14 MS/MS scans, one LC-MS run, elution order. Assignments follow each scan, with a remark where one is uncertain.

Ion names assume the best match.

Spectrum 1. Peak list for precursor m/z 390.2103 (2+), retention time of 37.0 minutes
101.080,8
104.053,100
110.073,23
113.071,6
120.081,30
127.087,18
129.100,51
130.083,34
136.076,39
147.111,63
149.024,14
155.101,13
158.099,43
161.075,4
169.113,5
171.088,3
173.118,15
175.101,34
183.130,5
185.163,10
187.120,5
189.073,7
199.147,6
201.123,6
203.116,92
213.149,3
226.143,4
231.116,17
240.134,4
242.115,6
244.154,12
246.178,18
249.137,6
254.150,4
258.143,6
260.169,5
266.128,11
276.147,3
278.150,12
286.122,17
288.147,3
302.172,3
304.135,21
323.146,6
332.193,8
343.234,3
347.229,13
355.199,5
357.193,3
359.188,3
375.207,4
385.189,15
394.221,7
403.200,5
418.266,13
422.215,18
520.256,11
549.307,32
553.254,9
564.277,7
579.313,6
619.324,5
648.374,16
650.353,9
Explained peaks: 104.053 is M immonium; 147.111 is y(1); 201.123 is y(4)-NH3++; 231.116 is b(2); 246.178 is y(2); 286.122 is MAT-H2O internal; 304.135 is MAT internal; 347.229 is y(3); 403.200 is VMAT internal; 418.266 is y(4); 549.307 is y(5); 648.374 is y(6)
Sequence: MVMATVK
Estimated confidence: 99%
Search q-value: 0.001
Protein match: Large ribosomal subunit protein uL14 (RPL23, A0A8V0ZNU5)
Organism: Gallus gallus
Residues whose order the peaks leave open: none

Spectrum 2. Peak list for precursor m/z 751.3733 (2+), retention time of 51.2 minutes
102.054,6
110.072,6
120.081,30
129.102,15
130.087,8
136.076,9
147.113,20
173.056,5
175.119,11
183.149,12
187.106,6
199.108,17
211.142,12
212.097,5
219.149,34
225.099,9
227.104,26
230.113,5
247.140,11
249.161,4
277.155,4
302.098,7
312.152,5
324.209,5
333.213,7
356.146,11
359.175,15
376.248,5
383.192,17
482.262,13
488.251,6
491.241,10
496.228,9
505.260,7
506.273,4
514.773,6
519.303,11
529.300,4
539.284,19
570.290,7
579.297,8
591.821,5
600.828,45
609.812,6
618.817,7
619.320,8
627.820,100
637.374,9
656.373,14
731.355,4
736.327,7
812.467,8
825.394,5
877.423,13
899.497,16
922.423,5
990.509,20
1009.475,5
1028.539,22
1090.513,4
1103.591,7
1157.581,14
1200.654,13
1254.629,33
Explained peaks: 102.054 is E immonium; 129.102 is y(1)-H2O; 130.087 is y(1)-NH3; 147.113 is y(1); 173.056 is b(2); 302.098 is b(3); 591.821 is y(10)-H2O++; 600.828 is y(10)++; 731.355 is y(6)-H2O; 877.423 is y(7); 990.509 is y(8); 1103.591 is y(9); 1200.654 is y(10)
Sequence: N(deam)GEPLLQEEDKTK
Estimated confidence: 98%
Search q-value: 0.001
Residues whose order the peaks leave open: N1-G2, Q7-T12

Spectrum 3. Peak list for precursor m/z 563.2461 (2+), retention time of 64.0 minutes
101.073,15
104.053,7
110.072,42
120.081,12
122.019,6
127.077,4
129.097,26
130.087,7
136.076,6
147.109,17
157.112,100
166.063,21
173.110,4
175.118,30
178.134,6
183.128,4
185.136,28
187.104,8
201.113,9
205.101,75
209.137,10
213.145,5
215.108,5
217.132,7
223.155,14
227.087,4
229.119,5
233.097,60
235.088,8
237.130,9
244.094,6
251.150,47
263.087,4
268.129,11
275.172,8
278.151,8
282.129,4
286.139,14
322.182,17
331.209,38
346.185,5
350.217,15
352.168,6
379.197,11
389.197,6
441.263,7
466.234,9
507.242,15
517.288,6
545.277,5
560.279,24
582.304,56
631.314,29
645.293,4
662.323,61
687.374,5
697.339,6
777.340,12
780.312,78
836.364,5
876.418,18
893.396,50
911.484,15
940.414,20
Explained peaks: 104.053 is M immonium; 175.118 is y(1); 205.101 is a(2); 233.097 is b(2); 331.209 is y(3); 346.185 is b(3); 560.279 is y(6); 631.314 is y(7); 780.312 is y(8); 893.396 is y(9)
Sequence: TMIC(mmts)AGGDGVR
Estimated confidence: 99%
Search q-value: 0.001
Protein match: pancreatic elastase (CELA1, A0A1D5PGJ4)
Organism: Gallus gallus
Residues whose order the peaks leave open: T1-M2, G6-D8, G9-V10

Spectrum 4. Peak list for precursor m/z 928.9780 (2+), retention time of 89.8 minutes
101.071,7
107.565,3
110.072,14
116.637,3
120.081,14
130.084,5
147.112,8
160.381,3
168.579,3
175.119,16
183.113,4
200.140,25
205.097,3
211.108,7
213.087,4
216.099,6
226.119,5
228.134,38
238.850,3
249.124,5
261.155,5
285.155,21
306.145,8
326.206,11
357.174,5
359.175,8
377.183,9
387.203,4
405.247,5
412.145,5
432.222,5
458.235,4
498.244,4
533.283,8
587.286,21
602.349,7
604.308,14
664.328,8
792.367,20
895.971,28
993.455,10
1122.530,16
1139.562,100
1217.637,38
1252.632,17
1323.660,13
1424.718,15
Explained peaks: 101.071 is Q immonium; 110.072 is H immonium; 120.081 is F immonium; 130.084 is y(1)-NH3; 147.112 is y(1); 200.140 is a(2); 205.097 is GF internal; 211.108 is b(2)-NH3; 216.099 is SQ internal; 228.134 is b(2); 249.124 is FT internal; 261.155 is y(2); 285.155 is b(3); 306.145 is GFT internal; 377.183 is GFTA internal; 432.222 is b(4); 458.235 is y(4)-H2O; 533.283 is PLHGQ internal; 587.286 is b(6)-NH3; 604.308 is b(6); 792.367 is y(7); 1122.530 is y(10)-NH3; 1139.562 is y(10); 1252.632 is y(11); 1323.660 is y(12); 1424.718 is y(13)
Sequence: NLGFTAIPLHGQMSQNK via the M+1 peak
Estimated confidence: 99%
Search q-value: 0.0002
Protein match: Probable ATP-dependent RNA helicase DDX47 (DDX47, Q5ZLB0)
Organism: Gallus gallus
Residues whose order the peaks leave open: N1-L2, P8-H10, G11-Q15

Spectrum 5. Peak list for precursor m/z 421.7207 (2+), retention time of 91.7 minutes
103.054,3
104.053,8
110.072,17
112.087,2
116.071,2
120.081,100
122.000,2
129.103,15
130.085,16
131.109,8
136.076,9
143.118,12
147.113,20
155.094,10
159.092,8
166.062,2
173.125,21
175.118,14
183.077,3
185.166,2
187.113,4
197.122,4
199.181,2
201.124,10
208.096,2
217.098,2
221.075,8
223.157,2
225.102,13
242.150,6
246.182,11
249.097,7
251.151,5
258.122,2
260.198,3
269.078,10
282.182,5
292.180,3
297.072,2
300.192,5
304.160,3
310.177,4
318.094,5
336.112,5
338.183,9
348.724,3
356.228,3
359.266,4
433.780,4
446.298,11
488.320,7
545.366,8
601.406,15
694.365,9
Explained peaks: 120.081 is F immonium; 129.103 is y(1)-H2O; 130.085 is y(1)-NH3; 147.113 is y(1); 201.124 is SL internal; 246.182 is y(2); 269.078 is a(2); 282.182 is VSL-H2O internal; 297.072 is b(2); 300.192 is VSL internal; 359.266 is y(3); 446.298 is y(4); 545.366 is y(5); 694.365 is y(6)
Sequence: FC(mmts)VSLVK via the M+1 peak
Estimated confidence: 99%
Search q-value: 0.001
Residues whose order the peaks leave open: none

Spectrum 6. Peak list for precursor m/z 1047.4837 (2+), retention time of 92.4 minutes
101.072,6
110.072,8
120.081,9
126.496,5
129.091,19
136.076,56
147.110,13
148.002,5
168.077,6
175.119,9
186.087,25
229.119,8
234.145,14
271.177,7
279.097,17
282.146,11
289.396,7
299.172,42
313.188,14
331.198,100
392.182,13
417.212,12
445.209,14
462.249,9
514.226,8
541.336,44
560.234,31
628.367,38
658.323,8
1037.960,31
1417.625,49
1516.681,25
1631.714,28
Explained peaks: 101.072 is a(1); 136.076 is Y immonium; 168.077 is b(2)-H2O; 186.087 is b(2); 229.119 is VE internal; 234.145 is y(2); 271.177 is a(3); 279.097 is YD internal; 282.146 is b(3)-NH3; 299.172 is b(3); 313.188 is y(3)-H2O; 331.198 is y(3); 392.182 is LYD internal; 445.209 is b(4)-NH3; 541.336 is y(5); 560.234 is b(5)-NH3; 628.367 is y(6); 658.323 is b(6)-H2O; 1037.960 is prec-H2O++; 1417.625 is y(13); 1516.681 is y(14); 1631.714 is y(15)
Sequence: QGLYDVEDDDESVSPLPSK via the M+1 peak
Estimated confidence: 99%
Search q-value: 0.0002
Protein match: DNA polymerase delta interacting protein 3 (POLDIP3, A0A8V0Y7E5)
Organism: Gallus gallus
Residues whose order the peaks leave open: Q1-G2, E7-V13, P15-L16, S18-K19

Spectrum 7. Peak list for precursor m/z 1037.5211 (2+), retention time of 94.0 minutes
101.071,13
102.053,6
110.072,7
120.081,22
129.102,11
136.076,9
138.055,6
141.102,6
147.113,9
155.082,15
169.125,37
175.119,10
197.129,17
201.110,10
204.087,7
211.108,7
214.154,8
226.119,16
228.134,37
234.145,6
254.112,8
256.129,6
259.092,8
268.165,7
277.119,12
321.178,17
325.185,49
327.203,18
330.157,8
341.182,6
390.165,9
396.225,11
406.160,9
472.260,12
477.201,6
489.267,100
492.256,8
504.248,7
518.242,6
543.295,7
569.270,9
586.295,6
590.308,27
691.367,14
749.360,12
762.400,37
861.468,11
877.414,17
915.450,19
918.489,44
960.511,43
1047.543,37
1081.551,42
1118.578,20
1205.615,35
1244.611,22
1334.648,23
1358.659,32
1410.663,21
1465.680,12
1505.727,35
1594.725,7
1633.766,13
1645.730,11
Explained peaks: 101.071 is Q immonium; 120.081 is F immonium; 129.102 is y(1)-H2O; 136.076 is Y immonium; 147.113 is y(1); 155.082 is b(2)-H2O; 197.129 is PV internal; 226.119 is b(3)-H2O; 228.134 is VQ internal; 234.145 is y(2); 256.129 is PAS internal; 268.165 is APV internal; 321.178 is y(3); 325.185 is PVQ internal; 341.182 is b(4); 396.225 is APVQ internal; 489.267 is y(5); 586.295 is PVQFN internal; 691.367 is y(7); 749.360 is PVQFNY internal; 762.400 is y(8); 861.468 is y(9); 915.450 is y(17)++; 918.489 is y(10); 1081.551 is y(11); 1244.611 is y(12); 1358.659 is y(13); 1505.727 is y(14)
Sequence: ATAPVQFNYYGVATTPASSK via the M+1 peak
Estimated confidence: 99%
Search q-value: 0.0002
Protein match: BRO1 domain-containing protein BROX (BROX, E1BY06)
Organism: Gallus gallus
Residues whose order the peaks leave open: A1-A3, V5-Q6, P16-A17

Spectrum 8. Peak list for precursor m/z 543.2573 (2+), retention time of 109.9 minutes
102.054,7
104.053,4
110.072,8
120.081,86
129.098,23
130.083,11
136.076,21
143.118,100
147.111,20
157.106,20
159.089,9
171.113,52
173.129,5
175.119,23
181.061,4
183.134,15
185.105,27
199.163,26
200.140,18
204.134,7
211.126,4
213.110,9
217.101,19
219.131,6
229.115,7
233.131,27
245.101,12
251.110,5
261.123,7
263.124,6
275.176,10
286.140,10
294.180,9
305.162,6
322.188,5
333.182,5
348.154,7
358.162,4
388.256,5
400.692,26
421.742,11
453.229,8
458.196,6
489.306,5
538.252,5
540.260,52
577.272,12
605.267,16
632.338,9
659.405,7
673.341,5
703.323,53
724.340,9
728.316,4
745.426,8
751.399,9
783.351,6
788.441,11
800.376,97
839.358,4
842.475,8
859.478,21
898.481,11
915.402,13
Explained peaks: 104.053 is M immonium; 120.081 is F immonium; 136.076 is Y immonium; 143.118 is a(2); 171.113 is b(2); 175.119 is y(1); 233.131 is PY-CO internal; 261.123 is PY internal; 286.140 is b(3); 305.162 is y(2)-NH3; 322.188 is y(2); 348.154 is PYS internal; 400.692 is y(6)++; 453.229 is y(3); 540.260 is y(4); 703.323 is y(5); 783.351 is y(6)-NH3; 800.376 is y(6); 915.402 is y(7)
Sequence: GLDPYSMFR
Estimated confidence: 99%
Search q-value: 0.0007
Protein match: Cytochrome c oxidase subunit 5B, mitochondrial (COX5B, A0A8V0Z2Y8)
Organism: Gallus gallus
Residues whose order the peaks leave open: G1-L2

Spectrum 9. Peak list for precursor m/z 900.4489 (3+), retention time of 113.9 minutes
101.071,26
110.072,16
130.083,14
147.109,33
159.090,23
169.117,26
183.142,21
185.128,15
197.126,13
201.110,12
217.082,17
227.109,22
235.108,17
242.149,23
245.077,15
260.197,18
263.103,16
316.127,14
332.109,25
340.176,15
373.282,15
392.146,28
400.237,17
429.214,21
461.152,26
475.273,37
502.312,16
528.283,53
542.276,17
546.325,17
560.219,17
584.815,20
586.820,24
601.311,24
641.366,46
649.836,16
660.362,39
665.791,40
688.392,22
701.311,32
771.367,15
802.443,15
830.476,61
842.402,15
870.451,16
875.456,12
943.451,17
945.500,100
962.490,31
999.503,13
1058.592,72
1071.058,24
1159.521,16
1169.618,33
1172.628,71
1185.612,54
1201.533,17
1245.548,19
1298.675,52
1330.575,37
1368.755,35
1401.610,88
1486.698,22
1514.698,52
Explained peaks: 101.071 is Q immonium; 586.820 is y(12)++; 875.456 is y(9); 962.490 is y(10); 1071.058 is y(21)++; 1159.521 is b(11); 1172.628 is y(12); 1368.755 is y(14)
Sequence: LSDALGTDEEQVAPVPLSATEASAGIR via the M+2 peak
Estimated confidence: 50%
Alternatives: LSDALGTDEEQ(deam)VAPVPLSATEASAGIR via the M+1 peak (confidence 10%); none of these (confidence 40%)
A deamidated peptide is hard to tell from a heavier isotope of the unmodified one.

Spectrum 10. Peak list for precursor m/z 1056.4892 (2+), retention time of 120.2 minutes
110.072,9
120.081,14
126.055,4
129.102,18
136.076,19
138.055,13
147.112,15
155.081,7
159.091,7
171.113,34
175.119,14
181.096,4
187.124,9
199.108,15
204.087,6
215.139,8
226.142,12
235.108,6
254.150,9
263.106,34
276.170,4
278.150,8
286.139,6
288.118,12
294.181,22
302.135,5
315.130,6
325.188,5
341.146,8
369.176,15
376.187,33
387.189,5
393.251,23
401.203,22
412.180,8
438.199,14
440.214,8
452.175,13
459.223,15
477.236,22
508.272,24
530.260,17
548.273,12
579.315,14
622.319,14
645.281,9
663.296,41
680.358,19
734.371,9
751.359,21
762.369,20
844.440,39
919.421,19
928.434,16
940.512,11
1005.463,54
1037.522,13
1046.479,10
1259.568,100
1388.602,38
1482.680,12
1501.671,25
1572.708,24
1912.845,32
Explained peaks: 159.091 is W immonium; 171.113 is a(2); 175.119 is y(1); 181.096 is b(2)-H2O; 199.108 is b(2); 278.150 is b(3)-H2O; 315.130 is NEA internal; 341.146 is PNE internal; 412.180 is PNEA internal; 438.199 is PPNE internal; 452.175 is y(3); 622.319 is PPNEAL internal; 751.359 is y(12)++; 919.421 is y(7); 1005.463 is y(17)++; 1259.568 is y(10); 1388.602 is y(11); 1501.671 is y(12); 1572.708 is y(13); 1912.845 is y(16)
Sequence: TPPNEALEPENPAWIC(mmts)QR via the M+1 peak
Estimated confidence: 99%
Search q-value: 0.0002
Protein match: Endonuclease domain containing 1 (K123, A0A8V0XPK6)
Organism: Gallus gallus
Residues whose order the peaks leave open: P3-E5, P9-N11, P12-I15, C16-Q17

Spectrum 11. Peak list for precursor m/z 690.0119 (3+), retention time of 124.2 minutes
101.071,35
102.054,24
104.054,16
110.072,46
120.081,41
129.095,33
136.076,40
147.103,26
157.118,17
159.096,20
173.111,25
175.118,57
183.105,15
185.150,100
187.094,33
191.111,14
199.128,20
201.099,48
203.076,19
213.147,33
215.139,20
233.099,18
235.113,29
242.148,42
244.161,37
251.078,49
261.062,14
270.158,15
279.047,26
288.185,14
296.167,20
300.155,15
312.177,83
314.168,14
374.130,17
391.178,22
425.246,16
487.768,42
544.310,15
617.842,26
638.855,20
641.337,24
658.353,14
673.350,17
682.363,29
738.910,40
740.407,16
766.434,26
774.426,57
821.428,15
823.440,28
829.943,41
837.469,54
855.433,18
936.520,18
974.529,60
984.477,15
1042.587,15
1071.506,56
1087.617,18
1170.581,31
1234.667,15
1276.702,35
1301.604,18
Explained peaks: 101.071 is Q immonium; 102.054 is a(1); 110.072 is H immonium; 120.081 is F immonium; 175.118 is y(1); 279.047 is b(2); 312.177 is y(2); 487.768 is y(8)++; 544.310 is y(9)++; 617.842 is y(10)++; 682.363 is y(11)++; 738.910 is y(12)++; 766.434 is y(6); 774.426 is y(13)++; 829.943 is y(14)-NH3++; 837.469 is y(7); 974.529 is y(8); 1087.617 is y(9); 1234.667 is y(10); 1301.604 is b(11)
Sequence: EC(mmts)LQALEFLHANQVIHR via the M+1 peak
Estimated confidence: 95%
Alternatives: EC(mmts)LQ(deam)ALEFLHANQVIHR (confidence 5%)
A deamidated peptide is hard to tell from a heavier isotope of the unmodified one.
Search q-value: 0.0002
Protein match: non-specific serine/threonine protein kinase (PAK2, E1BS97)
Organism: Gallus gallus
Residues whose order the peaks leave open: E1-C2, L3-Q4, N12-I15

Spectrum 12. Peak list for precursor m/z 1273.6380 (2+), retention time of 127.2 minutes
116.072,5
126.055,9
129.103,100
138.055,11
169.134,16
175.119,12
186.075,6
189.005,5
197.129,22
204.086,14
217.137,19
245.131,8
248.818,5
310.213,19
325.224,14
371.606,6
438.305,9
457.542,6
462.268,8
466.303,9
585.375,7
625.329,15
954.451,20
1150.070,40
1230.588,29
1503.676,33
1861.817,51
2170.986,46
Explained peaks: 169.134 is PV-CO internal; 175.119 is y(1); 197.129 is PV internal; 217.137 is a(2); 245.131 is b(2); 310.213 is PVL internal; 325.224 is KPV internal; 438.305 is IKPV internal; 462.268 is y(4); 625.329 is y(5); 954.451 is y(8); 1150.070 is y(20)++; 1230.588 is y(10); 1503.676 is y(13); 1861.817 is y(16)
Sequence: MIKPVLTQESADYIAEEYSSLR via the M+3 peak
Estimated confidence: 90%
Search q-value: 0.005
Protein match: DNA replication licensing factor MCM3 (MCM3, Q5ZMN2)
Organism: Gallus gallus
Residues whose order the peaks leave open: M1-I2, K3-L6, T7-E9, S10-D12, Y13-I14, A15-E17, S19-L21

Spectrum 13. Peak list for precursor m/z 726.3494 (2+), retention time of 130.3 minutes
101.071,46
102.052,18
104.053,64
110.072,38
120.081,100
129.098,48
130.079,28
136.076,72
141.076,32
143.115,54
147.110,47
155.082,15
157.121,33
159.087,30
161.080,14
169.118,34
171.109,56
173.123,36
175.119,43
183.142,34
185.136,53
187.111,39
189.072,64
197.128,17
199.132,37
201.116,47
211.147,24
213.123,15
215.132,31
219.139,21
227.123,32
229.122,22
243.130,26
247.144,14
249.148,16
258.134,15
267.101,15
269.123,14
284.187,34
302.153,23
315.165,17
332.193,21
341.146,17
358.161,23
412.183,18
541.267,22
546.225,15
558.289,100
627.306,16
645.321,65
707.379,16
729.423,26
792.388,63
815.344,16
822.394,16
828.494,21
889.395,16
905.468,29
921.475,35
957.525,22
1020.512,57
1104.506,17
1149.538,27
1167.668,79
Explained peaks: 104.053 is M immonium; 120.081 is F immonium; 147.110 is y(1); 189.072 is b(2); 302.153 is b(3); 315.165 is y(3)-NH3; 332.193 is y(3); 341.146 is PEN internal; 358.161 is LED internal; 412.183 is PENA internal; 541.267 is y(5)-NH3; 546.225 is b(5); 558.289 is y(5); 627.306 is y(6)-H2O; 645.321 is y(6); 792.388 is y(7); 905.468 is y(8); 1020.512 is y(9); 1149.538 is y(10)
Sequence: MGLEDLFSPENAK via the M+1 peak
Estimated confidence: 99%
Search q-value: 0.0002
Residues whose order the peaks leave open: M1-G2, P9-E10, N11-A12

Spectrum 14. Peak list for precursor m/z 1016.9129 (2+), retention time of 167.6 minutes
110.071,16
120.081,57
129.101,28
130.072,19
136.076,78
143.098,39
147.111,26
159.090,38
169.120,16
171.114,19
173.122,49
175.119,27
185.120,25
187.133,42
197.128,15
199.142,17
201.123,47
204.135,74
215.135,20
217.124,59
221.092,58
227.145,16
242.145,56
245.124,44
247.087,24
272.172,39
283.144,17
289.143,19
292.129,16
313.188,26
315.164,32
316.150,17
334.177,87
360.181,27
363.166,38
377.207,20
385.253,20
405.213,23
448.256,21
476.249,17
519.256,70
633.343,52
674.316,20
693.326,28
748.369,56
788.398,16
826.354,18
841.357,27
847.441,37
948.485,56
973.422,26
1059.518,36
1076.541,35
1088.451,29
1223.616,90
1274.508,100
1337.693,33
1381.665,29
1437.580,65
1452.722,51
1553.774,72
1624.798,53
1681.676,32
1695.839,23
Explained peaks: 120.081 is F immonium; 136.076 is Y immonium; 175.119 is y(1); 201.123 is b(2); 272.172 is y(2); 385.253 is y(3); 826.354 is y(6); 841.357 is y(13)++; 973.422 is y(7); 1088.451 is y(8); 1274.508 is y(10); 1437.580 is y(11); 1681.676 is y(13)
Sequence: SLC(mmts)PFYGEDFYC(mmts)EIPR via the M+2 peak
Estimated confidence: 99%
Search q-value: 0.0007
Residues whose order the peaks leave open: S1-L2, P4-F5, G7-E8, Y11-E13

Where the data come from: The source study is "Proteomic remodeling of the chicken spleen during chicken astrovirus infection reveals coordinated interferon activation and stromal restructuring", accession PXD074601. This sample is of Gallus gallus origin. Experimental condition: strain: specific-pathogen-free White Leghorn; material: spleen; time: 4 days post-infection. The enzyme used for digestion was trypsin. Tandem mass spectra were obtained on Q Exactive.